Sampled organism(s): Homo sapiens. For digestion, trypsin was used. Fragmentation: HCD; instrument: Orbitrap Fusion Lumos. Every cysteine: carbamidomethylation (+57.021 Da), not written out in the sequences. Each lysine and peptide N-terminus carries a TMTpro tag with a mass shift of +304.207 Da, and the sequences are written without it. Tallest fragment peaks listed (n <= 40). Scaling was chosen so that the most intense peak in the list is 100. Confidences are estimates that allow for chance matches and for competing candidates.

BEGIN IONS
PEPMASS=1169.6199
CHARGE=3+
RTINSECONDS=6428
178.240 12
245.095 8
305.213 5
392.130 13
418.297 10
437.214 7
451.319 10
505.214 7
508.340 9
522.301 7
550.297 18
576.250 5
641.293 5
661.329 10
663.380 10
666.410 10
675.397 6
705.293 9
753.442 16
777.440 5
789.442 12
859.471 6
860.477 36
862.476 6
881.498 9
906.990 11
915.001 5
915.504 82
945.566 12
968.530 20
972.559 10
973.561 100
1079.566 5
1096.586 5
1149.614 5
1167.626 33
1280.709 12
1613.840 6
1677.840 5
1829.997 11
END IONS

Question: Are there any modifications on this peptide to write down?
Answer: Yes. Present: oxidation on M8 and oxidation on M9.

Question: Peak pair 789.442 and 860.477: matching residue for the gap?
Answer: The gap amounts to 71.035; the matching residue is alanine (A) at residue mass 71.037.

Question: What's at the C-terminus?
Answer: It is lysine (K).

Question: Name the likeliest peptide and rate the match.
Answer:
  IQENALPM(ox)M(ox)LAEPPQNLIAQSQSGTGK: 99%

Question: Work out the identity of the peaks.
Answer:
m/z 451.319: y1
m/z 508.340: y2
m/z 666.410: y4
m/z 753.442: y5
m/z 881.498: y6
m/z 968.530: y7
m/z 1096.586: y8
m/z 1167.626: y9
m/z 1280.709: y10
m/z 1829.997: y15
m/z 915.504: y15++
m/z 418.297: b1
m/z 675.397: b3
m/z 789.442: b4
m/z 860.477: b5
m/z 973.561: b6
m/z 1677.840: b12
m/z 1079.566: y8-NH3
m/z 1149.614: y9-H2O
m/z 906.990: y15-NH3++
m/z 1613.840: b12-CH4SO
m/z 945.566: a6
m/z 245.095: internal PM(ox)
m/z 392.130: internal PM(ox)M(ox)
m/z 437.214: internal PPQN
m/z 505.214: internal LPM(ox)M(ox)
m/z 550.297: internal PPQNL
m/z 576.250: internal PM(ox)M(ox)LA
m/z 663.380: internal PPQNLI
m/z 705.293: internal PM(ox)M(ox)LAE
m/z 305.213: whole tag